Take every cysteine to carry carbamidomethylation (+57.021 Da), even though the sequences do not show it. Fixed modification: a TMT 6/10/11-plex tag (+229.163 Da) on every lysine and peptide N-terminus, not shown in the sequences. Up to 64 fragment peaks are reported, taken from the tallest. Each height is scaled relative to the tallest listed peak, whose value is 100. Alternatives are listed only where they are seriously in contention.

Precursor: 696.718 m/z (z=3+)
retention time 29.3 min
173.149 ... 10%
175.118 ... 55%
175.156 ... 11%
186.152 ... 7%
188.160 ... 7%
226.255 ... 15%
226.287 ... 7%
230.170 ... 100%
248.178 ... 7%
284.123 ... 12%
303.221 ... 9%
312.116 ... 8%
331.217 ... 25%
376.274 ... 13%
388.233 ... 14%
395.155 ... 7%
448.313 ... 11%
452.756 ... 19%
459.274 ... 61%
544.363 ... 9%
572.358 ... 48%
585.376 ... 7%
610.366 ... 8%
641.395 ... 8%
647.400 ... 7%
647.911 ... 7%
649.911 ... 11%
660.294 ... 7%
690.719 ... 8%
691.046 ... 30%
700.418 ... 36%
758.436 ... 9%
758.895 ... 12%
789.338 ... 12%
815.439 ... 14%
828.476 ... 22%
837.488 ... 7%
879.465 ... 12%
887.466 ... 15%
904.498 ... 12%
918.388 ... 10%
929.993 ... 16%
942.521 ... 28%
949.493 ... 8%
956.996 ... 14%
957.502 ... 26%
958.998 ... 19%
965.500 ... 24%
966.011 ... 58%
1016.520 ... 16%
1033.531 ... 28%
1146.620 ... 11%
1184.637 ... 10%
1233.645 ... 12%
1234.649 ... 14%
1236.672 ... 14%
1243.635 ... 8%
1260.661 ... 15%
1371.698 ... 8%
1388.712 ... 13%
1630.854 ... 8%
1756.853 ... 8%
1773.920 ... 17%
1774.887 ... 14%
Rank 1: TQLQQNIEENKER
Confidence: 0.99
Modifications: only the fixed ones
Calculated monoisotopic mass: 2087.1377 Da
Backbone bonds with an ion: 10 of 12
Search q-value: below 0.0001
From protein: Neurabin-1 (PPP1R9A, Q9ULJ8)
Position in protein: 716-728
Protein's organism: Homo sapiens
Neutral mass: 2087.132 Da
Order not fixed by the main ion series: N10-E12
Labelled peaks: 230.170 (whole tag) | 459.274 (b2) | 175.118 (y1) | 572.358 (b3) | 700.418 (b4) | 691.046 (precursor-NH3^3) | 942.521 (b6) | 1033.531 (y6) | 957.502 (b12^2) | 331.217 (b1) | 828.476 (b5) | 452.756 (y5^2) | 1016.520 (y6-NH3) | 887.466 (y5-NH3) | 1260.661 (y8) | 388.233 (y4^2) | 815.439 (y11^2) | 1388.712 (y9) | 758.895 (y10^2) | 904.498 (y5) | 879.465 (y12^2) | 1146.620 (y7) | 1184.637 (b8) | 303.221 (a1) | 544.363 (a3) | 758.436 (y4-NH3) | 690.719 (precursor-H2O^3) | 1371.698 (y9-NH3) | 1243.635 (y8-NH3)

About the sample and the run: Taxon: Homo sapiens. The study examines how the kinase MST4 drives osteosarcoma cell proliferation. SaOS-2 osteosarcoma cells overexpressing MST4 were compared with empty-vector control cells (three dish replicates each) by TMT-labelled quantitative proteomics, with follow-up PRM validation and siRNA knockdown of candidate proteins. Sample details: strain: SaOS-2; material: osteosarcoma cells; tmt mix: MST4 overexpression and empty vector control, three replicates each. The peptides result from digestion with trypsin. The mass spectrometer used was Orbitrap Fusion, with HCD as the fragmentation method.